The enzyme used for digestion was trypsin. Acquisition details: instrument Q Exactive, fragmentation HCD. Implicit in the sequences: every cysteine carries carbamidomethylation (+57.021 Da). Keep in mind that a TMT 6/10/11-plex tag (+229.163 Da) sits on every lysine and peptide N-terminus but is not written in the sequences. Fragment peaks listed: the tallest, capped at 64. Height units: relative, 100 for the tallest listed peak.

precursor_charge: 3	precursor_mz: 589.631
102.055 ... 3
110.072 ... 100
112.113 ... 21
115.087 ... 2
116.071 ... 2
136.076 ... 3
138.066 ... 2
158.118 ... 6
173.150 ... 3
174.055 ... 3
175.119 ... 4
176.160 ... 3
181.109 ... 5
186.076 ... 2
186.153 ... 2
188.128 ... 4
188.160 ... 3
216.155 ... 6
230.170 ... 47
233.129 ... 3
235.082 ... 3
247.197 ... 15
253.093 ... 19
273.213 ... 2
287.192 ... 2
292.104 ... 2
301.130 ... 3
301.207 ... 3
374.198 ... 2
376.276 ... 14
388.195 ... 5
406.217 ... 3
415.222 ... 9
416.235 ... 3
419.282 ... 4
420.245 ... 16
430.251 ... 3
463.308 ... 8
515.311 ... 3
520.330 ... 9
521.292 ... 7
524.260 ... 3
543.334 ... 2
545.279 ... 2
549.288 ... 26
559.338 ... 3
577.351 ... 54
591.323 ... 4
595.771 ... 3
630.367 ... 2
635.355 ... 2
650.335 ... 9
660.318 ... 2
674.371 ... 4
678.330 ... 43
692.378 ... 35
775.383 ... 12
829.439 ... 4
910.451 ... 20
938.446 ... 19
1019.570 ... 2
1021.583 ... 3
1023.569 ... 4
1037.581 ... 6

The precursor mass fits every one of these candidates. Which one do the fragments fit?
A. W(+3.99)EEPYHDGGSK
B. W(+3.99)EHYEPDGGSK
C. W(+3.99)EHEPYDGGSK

A fits best. Tally of matched b and y ions: 14 for A, 8 for B and 8 for C.

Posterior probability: 90%
Annotation: 376.276 y1 | 463.308 y2 | 520.330 y3 | 577.351 y4 | 692.378 y5 | 829.439 y6 | 415.222 y6(2+) | 545.279 y8(2+) | 420.245 b1 | 549.288 b2 | 678.330 b3 | 775.383 b4 | 938.446 b5 | 595.771 b7(2+) | 559.338 y4-H2O | 674.371 y5-H2O | 406.217 y6-H2O(2+) | 660.318 b3-H2O | 521.292 a2 | 650.335 a3 | 910.451 a5 | 253.093 HD internal | 301.130 YH internal | 102.055 immonium E | 110.072 immonium H | 136.076 immonium Y | 230.170 cleaved tag